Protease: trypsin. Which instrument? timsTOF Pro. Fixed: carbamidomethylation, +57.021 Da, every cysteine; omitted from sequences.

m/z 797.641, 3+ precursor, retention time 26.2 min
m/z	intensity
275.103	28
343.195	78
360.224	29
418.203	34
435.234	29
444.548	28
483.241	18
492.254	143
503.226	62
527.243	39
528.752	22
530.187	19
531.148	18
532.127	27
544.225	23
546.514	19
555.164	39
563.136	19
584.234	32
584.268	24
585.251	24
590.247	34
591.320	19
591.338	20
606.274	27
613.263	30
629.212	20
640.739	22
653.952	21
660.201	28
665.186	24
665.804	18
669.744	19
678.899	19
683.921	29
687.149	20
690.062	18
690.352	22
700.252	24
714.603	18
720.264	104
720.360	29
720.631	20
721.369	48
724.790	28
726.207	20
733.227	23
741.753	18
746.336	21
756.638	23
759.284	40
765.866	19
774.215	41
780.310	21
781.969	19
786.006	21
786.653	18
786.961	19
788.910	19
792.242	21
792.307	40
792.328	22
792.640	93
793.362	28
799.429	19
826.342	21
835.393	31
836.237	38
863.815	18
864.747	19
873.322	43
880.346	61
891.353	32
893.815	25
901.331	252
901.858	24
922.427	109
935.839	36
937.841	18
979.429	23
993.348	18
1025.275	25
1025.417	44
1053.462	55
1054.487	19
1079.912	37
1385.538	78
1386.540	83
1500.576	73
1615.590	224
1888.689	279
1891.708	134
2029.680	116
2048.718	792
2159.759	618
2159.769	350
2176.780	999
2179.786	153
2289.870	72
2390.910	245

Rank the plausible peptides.
TLQCSGEDDCGDMSDEVGCKK
Estimated confidence: 0.99

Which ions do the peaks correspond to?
[(343.195, "b3"), (418.203, "y7²⁺"), (435.234, "y3"), (492.254, "y4"), (503.226, "b4"), (527.243, "y9²⁺"), (590.247, "b5"), (591.320, "y5"), (613.263, "y11²⁺"), (720.360, "y6"), (759.284, "b7-NH3"), (835.393, "y7"), (863.815, "y15-H2O²⁺"), (873.322, "b8-H2O"), (891.353, "b8"), (901.331, "y16²⁺"), (922.427, "y8"), (935.839, "y17-H2O²⁺"), (1053.462, "y9"), (1385.538, "y12"), (1386.540, "y12+i"), (1500.576, "y13"), (1615.590, "y14"), (1888.689, "y17"), (2048.718, "y18"), (2159.759, "y19-NH3"), (2176.780, "y19"), (2289.870, "y20"), (2390.910, "precursor")]

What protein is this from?
Complement component C8 beta chain (LOC116045616, A0A8D0AA01, Sander lucioperca), residues 137 to 157.

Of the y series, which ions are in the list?
y3, y4, y5, y6, y7, y8, y9, y11, y12, y13, y14, y16, y17, y18, y19 and y20.